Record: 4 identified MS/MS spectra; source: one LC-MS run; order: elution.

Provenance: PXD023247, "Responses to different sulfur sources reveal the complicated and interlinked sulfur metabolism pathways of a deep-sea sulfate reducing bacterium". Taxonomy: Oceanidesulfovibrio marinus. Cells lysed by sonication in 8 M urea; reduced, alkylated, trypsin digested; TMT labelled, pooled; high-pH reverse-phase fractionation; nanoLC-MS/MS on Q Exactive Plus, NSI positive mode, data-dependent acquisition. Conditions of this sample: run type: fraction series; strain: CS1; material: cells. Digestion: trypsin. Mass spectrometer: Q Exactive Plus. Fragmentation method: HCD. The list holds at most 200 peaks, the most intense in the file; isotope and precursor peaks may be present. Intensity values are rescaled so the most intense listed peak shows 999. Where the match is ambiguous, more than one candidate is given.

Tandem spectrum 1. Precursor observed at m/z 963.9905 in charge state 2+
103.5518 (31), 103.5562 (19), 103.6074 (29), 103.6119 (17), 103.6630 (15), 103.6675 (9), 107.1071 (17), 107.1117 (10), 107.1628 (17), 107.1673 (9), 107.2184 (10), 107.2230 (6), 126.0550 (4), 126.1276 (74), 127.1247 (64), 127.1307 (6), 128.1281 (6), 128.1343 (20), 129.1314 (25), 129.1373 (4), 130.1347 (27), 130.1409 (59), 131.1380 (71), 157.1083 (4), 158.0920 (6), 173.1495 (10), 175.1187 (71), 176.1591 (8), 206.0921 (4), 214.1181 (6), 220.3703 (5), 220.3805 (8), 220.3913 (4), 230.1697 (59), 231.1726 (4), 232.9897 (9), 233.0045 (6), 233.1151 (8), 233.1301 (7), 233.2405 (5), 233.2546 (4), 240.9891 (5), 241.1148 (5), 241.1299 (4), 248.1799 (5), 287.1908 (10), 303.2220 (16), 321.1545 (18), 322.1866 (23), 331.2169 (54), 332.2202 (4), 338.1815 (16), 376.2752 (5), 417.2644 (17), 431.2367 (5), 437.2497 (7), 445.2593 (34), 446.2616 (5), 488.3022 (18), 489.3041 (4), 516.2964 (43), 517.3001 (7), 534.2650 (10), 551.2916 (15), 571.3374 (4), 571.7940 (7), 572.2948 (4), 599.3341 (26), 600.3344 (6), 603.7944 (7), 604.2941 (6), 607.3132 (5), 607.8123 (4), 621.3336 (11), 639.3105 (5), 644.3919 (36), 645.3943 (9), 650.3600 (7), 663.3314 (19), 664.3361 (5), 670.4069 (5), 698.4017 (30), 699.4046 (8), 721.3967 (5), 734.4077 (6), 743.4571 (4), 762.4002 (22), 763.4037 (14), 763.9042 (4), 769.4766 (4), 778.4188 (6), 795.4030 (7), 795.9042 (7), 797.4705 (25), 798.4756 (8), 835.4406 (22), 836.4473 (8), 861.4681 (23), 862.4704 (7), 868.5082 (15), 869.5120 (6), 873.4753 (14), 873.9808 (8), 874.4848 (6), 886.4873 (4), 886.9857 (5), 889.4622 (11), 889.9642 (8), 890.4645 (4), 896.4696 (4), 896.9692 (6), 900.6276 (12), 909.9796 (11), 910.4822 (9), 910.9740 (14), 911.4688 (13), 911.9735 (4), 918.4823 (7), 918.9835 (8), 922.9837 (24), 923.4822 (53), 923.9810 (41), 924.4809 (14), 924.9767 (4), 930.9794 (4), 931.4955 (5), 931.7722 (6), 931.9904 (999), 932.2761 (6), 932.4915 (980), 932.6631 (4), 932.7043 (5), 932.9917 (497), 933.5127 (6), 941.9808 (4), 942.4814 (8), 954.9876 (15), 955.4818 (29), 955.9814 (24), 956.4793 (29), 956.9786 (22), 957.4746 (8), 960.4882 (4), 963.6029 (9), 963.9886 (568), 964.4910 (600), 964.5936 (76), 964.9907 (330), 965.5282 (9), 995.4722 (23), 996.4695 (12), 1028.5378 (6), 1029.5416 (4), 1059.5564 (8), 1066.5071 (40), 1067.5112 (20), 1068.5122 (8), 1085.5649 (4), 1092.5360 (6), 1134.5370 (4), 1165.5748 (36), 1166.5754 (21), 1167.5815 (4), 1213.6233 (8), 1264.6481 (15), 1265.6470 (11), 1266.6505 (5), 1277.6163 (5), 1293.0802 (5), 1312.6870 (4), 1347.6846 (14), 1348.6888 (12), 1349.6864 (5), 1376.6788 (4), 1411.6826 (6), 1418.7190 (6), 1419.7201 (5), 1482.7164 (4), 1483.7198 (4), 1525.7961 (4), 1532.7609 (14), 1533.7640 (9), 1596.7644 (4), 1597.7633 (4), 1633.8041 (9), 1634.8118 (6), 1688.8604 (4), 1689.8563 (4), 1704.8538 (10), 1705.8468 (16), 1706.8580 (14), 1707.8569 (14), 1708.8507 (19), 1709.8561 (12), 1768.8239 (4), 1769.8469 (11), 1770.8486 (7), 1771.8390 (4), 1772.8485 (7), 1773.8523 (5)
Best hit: (+229.16)-TNAM(+15.99)VVAC(+57.02)GGAVNVYR
Confidence: secure, 99%
Source protein: Adenylyl-sulfate reductase subunit alpha (DQK91_00230, A0A6P1ZPA3) | Species: Oceanidesulfovibrio marinus
Annotated peaks: [(126.13, "reporter"), (127.12, "reporter"), (127.13, "reporter"), (128.13, "reporter"), (128.13, "reporter"), (129.13, "reporter"), (129.14, "reporter"), (130.13, "reporter"), (130.14, "reporter"), (131.14, "reporter"), (157.11, "y1-H2O"), (158.09, "y1-NH3"), (175.12, "y1"), (230.17, "cleaved tag"), (231.17, "cleaved tag isotope"), (303.22, "a1"), (321.15, "y2-NH3"), (331.22, "b1"), (332.22, "b1 isotope"), (338.18, "y2"), (417.26, "a2"), (437.25, "y3"), (445.26, "b2"), (446.26, "b2 isotope"), (488.30, "a3"), (489.30, "a3 isotope"), (516.30, "b3"), (517.30, "b3 isotope"), (534.27, "y4-NH3"), (551.29, "y4"), (599.33, "b4-CH4SO"), (600.33, "b4-CH4SO isotope"), (650.36, "y5"), (663.33, "b4"), (664.34, "b4 isotope"), (698.40, "b5-CH4SO"), (699.40, "b5-CH4SO isotope"), (721.40, "y6"), (734.41, "a5"), (762.40, "b5"), (763.40, "b5 isotope"), (778.42, "y7"), (797.47, "b6-CH4SO"), (798.48, "b6-CH4SO isotope"), (835.44, "y8"), (836.45, "y8 isotope"), (861.47, "b6"), (862.47, "b6 isotope"), (868.51, "b7-CH4SO"), (869.51, "b7-CH4SO isotope"), (931.99, "precursor-CH4SO^2+"), (932.49, "precursor-CH4SO^2+ isotope"), (932.99, "precursor-CH4SO^2+ 2nd isotope"), (954.99, "precursor-H2O^2+"), (955.48, "precursor-NH3^2+"), (955.98, "precursor-NH3^2+ isotope"), (956.48, "precursor-NH3^2+ 2nd isotope"), (956.98, "precursor-NH3^2+ 3rd isotope"), (963.99, "precursor^2+"), (964.49, "precursor^2+ isotope"), (964.99, "precursor^2+ 2nd isotope"), (995.47, "y9"), (996.47, "y9 isotope"), (1028.54, "b8-CH4SO"), (1029.54, "b8-CH4SO isotope"), (1066.51, "y10"), (1067.51, "y10 isotope"), (1068.51, "y10 2nd isotope"), (1085.56, "b9-CH4SO"), (1092.54, "b8"), (1165.57, "y11"), (1166.58, "y11 isotope"), (1167.58, "y11 2nd isotope"), (1213.62, "b11-CH4SO"), (1264.65, "y12"), (1265.65, "y12 isotope"), (1266.65, "y12 2nd isotope"), (1277.62, "b11"), (1312.69, "b12-CH4SO"), (1347.68, "y13-CH4SO"), (1348.69, "a12"), (1349.69, "a12 isotope"), (1376.68, "b12"), (1411.68, "y13"), (1418.72, "y14-CH4SO"), (1419.72, "y14-CH4SO isotope"), (1482.72, "y14"), (1483.72, "y14 isotope"), (1525.80, "b14-CH4SO"), (1532.76, "y15-CH4SO"), (1533.76, "y15-CH4SO isotope"), (1596.76, "y15"), (1597.76, "y15 isotope"), (1688.86, "b15-CH4SO"), (1689.86, "b15-CH4SO isotope")]

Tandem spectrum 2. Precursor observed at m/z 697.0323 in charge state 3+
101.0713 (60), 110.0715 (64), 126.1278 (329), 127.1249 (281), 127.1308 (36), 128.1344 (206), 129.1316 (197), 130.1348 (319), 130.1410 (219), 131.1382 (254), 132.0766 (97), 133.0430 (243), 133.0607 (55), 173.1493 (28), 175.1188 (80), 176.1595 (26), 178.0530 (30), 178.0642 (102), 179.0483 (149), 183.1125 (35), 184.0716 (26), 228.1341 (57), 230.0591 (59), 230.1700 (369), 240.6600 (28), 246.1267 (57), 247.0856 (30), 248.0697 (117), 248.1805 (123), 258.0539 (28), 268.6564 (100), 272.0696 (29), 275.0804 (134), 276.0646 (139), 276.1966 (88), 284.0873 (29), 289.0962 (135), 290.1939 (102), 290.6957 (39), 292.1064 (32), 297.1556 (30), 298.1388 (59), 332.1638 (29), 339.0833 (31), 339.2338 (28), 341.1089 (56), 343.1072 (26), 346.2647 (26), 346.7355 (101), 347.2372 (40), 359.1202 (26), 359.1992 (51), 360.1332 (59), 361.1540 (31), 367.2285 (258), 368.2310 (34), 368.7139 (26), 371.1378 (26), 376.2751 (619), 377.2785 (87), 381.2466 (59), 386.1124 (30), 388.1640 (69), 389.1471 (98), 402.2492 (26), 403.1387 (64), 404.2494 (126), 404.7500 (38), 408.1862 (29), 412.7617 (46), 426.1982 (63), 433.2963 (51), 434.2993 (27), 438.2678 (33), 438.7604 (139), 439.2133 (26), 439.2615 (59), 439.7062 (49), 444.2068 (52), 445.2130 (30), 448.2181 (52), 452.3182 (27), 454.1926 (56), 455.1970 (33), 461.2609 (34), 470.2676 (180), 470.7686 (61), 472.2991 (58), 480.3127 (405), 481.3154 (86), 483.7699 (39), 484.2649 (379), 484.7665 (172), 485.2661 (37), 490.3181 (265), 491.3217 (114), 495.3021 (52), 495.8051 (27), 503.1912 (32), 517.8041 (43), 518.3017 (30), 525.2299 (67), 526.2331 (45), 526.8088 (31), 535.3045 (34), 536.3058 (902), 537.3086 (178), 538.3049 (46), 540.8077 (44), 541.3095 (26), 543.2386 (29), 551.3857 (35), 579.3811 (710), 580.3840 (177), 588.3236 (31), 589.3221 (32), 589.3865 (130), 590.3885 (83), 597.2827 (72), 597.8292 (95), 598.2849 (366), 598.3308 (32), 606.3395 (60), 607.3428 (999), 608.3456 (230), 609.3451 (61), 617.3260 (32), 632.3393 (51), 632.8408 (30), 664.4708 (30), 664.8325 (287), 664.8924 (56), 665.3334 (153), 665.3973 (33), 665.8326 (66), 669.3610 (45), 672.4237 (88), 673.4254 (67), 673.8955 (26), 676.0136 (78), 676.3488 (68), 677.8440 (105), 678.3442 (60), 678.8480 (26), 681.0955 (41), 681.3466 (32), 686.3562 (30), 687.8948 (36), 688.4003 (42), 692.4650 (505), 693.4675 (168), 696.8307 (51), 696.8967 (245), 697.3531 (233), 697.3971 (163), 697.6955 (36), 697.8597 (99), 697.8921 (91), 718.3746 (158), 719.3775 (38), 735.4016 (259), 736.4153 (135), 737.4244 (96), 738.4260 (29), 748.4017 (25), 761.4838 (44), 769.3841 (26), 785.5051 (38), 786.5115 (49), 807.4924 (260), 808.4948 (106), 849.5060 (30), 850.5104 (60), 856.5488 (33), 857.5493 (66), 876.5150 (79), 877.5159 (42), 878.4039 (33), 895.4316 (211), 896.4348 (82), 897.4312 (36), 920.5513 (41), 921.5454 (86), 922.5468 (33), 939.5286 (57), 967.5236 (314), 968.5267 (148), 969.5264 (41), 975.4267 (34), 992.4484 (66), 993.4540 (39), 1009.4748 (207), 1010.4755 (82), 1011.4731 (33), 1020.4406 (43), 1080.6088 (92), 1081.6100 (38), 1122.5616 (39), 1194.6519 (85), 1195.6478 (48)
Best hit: (+229.16)-HLVLN(+0.98)C(+57.02)INC(+57.02)QAC(+57.02)K(+229.16)
Confidence: secure, 99%
Annotated peaks: [(101.07, "immonium Q"), (110.07, "immonium H"), (126.13, "reporter"), (127.12, "reporter"), (127.13, "reporter"), (128.13, "reporter"), (129.13, "reporter"), (130.13, "reporter"), (130.14, "reporter"), (131.14, "reporter"), (133.04, "immonium C(cam)"), (228.13, "int. IN"), (230.17, "cleaved tag"), (240.66, "b2^2+"), (247.09, "int. NC(+57.02)-CO"), (248.07, "int. N(+0.98)C(+57.02)-CO"), (268.66, "y2^2+"), (275.08, "int. NC(+57.02)"), (276.06, "int. N(+0.98)C(+57.02)"), (289.10, "int. C(+57.02)Q"), (290.19, "b3^2+"), (290.70, "b3^2+ isotope"), (339.23, "a1"), (346.74, "b4^2+"), (347.24, "b4^2+ isotope"), (360.13, "int. C(+57.02)QA"), (367.23, "b1"), (368.23, "b1 isotope"), (376.28, "y1"), (377.28, "y1 isotope"), (388.16, "int. C(+57.02)IN"), (389.15, "int. LN(+0.98)C(+57.02)"), (403.14, "int. NC(+57.02)Q"), (404.25, "b5^2+"), (404.75, "b5^2+ isotope"), (439.71, "y5-NH3^2+"), (448.22, "y5^2+"), (452.32, "a2"), (480.31, "b2"), (481.32, "b2 isotope"), (484.26, "b6^2+"), (484.77, "b6^2+ isotope"), (485.27, "b6^2+ 2nd isotope"), (503.19, "int. N(+0.98)C(+57.02)IN"), (536.31, "y2"), (537.31, "y2 isotope"), (540.81, "b7^2+"), (541.31, "b7^2+ isotope"), (551.39, "a3"), (579.38, "b3"), (580.38, "b3 isotope"), (597.83, "b8^2+"), (598.33, "b8^2+ isotope"), (607.34, "y3"), (608.35, "y3 isotope"), (609.35, "y3 2nd isotope"), (664.47, "a4"), (677.84, "b9^2+"), (678.34, "b9^2+ isotope"), (678.85, "b9^2+ 2nd isotope"), (692.47, "b4"), (693.47, "b4 isotope"), (718.37, "y4-NH3"), (719.38, "y4-NH3 isotope"), (735.40, "y4"), (807.49, "b5"), (808.49, "b5 isotope"), (878.40, "y5-NH3"), (895.43, "y5"), (896.43, "y5 isotope"), (897.43, "y5 2nd isotope"), (939.53, "a6"), (967.52, "b6"), (968.53, "b6 isotope"), (969.53, "b6 2nd isotope"), (992.45, "y6-NH3"), (993.45, "y6-NH3 isotope"), (1009.47, "y6"), (1010.48, "y6 isotope"), (1011.47, "y6 2nd isotope"), (1080.61, "b7"), (1081.61, "b7 isotope"), (1122.56, "y7"), (1194.65, "b8"), (1195.65, "b8 isotope")]

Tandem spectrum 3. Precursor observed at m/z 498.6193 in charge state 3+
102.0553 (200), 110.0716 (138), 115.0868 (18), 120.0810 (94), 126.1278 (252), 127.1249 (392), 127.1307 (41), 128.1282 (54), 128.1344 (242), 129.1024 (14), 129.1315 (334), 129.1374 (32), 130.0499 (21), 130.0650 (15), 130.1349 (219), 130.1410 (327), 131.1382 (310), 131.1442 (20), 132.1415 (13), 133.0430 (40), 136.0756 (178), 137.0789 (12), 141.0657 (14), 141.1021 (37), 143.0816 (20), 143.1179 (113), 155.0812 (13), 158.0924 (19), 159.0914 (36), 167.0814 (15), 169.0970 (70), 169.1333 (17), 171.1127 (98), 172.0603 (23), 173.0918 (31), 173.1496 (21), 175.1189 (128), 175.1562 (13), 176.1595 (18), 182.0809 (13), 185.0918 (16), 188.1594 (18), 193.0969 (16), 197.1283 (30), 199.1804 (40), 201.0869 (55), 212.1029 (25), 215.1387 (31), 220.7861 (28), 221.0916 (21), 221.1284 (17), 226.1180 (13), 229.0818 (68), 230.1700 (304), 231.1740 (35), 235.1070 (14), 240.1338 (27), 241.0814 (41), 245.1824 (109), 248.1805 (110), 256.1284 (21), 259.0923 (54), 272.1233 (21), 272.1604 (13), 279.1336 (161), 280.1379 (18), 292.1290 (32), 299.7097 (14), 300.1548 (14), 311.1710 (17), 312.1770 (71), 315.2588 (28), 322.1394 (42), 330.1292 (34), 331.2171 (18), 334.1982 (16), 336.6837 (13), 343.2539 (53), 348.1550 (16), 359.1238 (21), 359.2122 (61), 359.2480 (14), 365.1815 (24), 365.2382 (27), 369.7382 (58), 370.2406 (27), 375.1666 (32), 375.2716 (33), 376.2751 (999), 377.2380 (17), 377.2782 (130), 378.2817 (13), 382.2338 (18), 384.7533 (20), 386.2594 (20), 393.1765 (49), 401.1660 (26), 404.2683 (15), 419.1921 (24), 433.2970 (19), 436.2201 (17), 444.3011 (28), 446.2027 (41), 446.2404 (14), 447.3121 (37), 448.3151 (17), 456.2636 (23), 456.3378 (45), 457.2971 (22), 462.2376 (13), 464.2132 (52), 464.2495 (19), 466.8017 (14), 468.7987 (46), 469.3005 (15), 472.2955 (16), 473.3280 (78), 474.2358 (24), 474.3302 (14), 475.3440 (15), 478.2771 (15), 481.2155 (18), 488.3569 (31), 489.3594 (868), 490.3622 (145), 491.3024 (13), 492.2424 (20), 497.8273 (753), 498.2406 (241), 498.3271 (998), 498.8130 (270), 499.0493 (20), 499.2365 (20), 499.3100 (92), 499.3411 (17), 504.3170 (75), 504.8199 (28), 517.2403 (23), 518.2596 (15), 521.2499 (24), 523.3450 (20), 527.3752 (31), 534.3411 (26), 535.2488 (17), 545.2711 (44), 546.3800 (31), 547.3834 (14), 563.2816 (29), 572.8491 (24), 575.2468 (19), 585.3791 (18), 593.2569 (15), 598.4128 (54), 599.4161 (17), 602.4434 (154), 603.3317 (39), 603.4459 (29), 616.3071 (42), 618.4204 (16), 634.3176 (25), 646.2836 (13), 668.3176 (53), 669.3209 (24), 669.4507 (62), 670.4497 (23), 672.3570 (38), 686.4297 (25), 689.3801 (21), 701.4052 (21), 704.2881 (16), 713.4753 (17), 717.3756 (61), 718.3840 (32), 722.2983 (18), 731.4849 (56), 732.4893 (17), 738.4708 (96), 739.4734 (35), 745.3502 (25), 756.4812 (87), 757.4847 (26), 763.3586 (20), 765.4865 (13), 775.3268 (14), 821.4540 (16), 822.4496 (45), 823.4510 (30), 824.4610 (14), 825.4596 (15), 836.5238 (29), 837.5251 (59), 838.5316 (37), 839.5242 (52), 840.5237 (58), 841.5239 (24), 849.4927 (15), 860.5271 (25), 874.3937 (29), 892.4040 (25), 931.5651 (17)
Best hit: VATGYAAEEILK(+229.16)
Confidence: secure, 99%
Source protein: Universal stress protein (DQK91_14600, A0A6P1ZEU8) | Species: Oceanidesulfovibrio marinus
Annotated peaks: [(102.06, "immonium E"), (115.09, "int. AA-CO"), (126.13, "reporter"), (127.12, "reporter"), (127.13, "reporter"), (128.13, "reporter"), (128.13, "reporter"), (129.13, "reporter"), (129.14, "reporter"), (130.13, "reporter"), (130.14, "reporter"), (131.14, "reporter"), (131.14, "reporter"), (132.14, "reporter isotope"), (136.08, "immonium Y"), (137.08, "immonium Y isotope"), (143.08, "int. AA"), (143.12, "a2"), (155.08, "int. AT-H2O"), (171.11, "b2"), (173.09, "int. AT"), (193.10, "int. GY-CO"), (201.09, "int. AE"), (221.09, "int. GY"), (230.17, "cleaved tag"), (231.17, "cleaved tag isotope"), (235.11, "int. YA"), (241.08, "int. EE-H2O"), (245.18, "y2^2+"), (259.09, "int. EE"), (272.12, "int. AAE"), (272.16, "b3"), (292.13, "int. GYA"), (311.17, "b4-H2O"), (322.14, "int. TGY"), (330.13, "int. AEE"), (359.25, "y1-NH3"), (376.28, "y1"), (377.28, "y1 isotope"), (378.28, "y1 2nd isotope"), (393.18, "int. ATGY"), (401.17, "int. AAEE"), (464.25, "a5"), (474.24, "b5-H2O"), (489.36, "y2"), (490.36, "y2 isotope"), (492.24, "b5"), (545.27, "b6-H2O"), (563.28, "b6"), (602.44, "y3"), (603.33, "y9-NH3^2+"), (603.45, "y3 isotope"), (616.31, "b7-H2O"), (634.32, "b7"), (689.38, "y11-NH3^2+"), (713.48, "y4-H2O"), (731.48, "y4"), (732.49, "y4 isotope"), (745.35, "b8-H2O"), (763.36, "b8"), (860.53, "y5"), (874.39, "b9-H2O"), (892.40, "b9"), (931.57, "y6")]

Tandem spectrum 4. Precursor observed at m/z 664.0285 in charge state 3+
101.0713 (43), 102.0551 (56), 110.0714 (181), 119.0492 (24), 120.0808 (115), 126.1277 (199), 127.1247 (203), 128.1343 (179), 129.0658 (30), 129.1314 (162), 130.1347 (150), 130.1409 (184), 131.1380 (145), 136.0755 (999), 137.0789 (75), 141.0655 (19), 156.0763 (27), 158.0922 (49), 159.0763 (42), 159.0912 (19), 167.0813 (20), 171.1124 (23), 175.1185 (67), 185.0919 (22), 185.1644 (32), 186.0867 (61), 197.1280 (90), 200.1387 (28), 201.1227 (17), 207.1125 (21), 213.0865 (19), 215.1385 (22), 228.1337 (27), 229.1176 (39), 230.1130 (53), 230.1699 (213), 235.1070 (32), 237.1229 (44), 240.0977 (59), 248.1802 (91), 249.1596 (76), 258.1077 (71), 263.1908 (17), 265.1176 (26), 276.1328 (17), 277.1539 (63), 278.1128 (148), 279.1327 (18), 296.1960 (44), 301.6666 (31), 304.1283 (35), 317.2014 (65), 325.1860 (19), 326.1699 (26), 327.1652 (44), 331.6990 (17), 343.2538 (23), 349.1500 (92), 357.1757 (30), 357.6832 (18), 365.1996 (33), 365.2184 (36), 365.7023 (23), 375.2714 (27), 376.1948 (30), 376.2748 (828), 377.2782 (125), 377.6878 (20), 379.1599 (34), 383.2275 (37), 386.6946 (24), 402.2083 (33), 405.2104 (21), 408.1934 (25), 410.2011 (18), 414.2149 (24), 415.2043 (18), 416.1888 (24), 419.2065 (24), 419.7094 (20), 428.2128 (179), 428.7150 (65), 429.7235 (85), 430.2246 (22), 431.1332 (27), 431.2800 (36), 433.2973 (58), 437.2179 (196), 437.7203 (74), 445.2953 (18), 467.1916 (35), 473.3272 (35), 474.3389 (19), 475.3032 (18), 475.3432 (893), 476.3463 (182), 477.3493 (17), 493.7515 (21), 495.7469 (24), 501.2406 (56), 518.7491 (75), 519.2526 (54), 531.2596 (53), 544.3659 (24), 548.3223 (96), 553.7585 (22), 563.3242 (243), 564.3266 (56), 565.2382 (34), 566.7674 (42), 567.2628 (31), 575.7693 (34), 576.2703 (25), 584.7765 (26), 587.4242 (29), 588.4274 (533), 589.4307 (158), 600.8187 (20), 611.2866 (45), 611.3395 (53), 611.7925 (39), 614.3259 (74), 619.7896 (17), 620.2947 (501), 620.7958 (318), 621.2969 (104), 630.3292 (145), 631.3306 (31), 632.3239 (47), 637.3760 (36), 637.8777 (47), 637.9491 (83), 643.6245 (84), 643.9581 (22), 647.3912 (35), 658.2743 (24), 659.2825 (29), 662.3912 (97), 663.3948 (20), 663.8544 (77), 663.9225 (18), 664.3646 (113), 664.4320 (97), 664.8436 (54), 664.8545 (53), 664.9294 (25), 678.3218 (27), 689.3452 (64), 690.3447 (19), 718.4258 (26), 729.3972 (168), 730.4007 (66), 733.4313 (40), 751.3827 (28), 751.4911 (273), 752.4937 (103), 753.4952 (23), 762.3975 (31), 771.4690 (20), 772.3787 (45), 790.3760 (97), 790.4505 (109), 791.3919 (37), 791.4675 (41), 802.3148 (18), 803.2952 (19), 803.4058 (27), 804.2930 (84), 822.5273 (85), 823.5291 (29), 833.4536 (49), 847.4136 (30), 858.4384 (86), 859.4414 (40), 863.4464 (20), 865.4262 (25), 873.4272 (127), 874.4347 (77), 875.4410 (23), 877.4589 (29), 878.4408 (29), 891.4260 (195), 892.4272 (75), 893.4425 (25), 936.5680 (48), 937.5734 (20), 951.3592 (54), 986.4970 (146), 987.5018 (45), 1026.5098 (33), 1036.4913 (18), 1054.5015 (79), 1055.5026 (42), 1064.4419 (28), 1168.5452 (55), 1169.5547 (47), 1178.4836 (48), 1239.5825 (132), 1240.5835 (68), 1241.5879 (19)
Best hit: (+229.16)-SPW(+31.99)GTTYNAYLVK(+229.16)
Confidence: probable, 90%
Source protein: FprA family A-type flavoprotein (DQK91_13865, A0A6P1ZEH7) | Species: Oceanidesulfovibrio marinus
Annotated peaks: [(126.13, "reporter"), (127.12, "reporter"), (128.13, "reporter"), (129.13, "reporter"), (130.13, "reporter"), (130.14, "reporter"), (131.14, "reporter"), (136.08, "immonium Y"), (137.08, "immonium Y isotope"), (141.07, "int. GT-H2O"), (158.09, "int. NA-CO"), (159.08, "int. GT"), (159.09, "immonium W"), (186.09, "int. NA"), (207.11, "int. AY-CO"), (230.17, "cleaved tag"), (235.11, "int. AY"), (237.12, "int. TY-CO"), (249.16, "int. YL-CO"), (265.12, "int. TY"), (277.15, "int. YL"), (278.11, "int. YN"), (317.20, "b1"), (349.15, "int. YNA"), (376.27, "y1"), (377.28, "y1 isotope"), (379.16, "int. TYN"), (475.34, "y2"), (476.35, "y2 isotope"), (477.35, "y2 2nd isotope"), (588.43, "y3"), (589.43, "y3 isotope"), (632.32, "b3"), (689.35, "b4"), (690.34, "b4 isotope"), (751.49, "y4"), (752.49, "y4 isotope"), (753.50, "y4 2nd isotope"), (772.38, "b5-H2O"), (822.53, "y5"), (823.53, "y5 isotope"), (873.43, "b6-H2O"), (874.43, "b6-H2O isotope"), (875.44, "b6-H2O 2nd isotope"), (936.57, "y6"), (937.57, "y6 isotope"), (1026.51, "a7"), (1036.49, "b7-H2O"), (1054.50, "b7"), (1055.50, "b7 isotope"), (1168.55, "b8"), (1169.55, "b8 isotope"), (1239.58, "b9"), (1240.58, "b9 isotope"), (1241.59, "b9 2nd isotope")]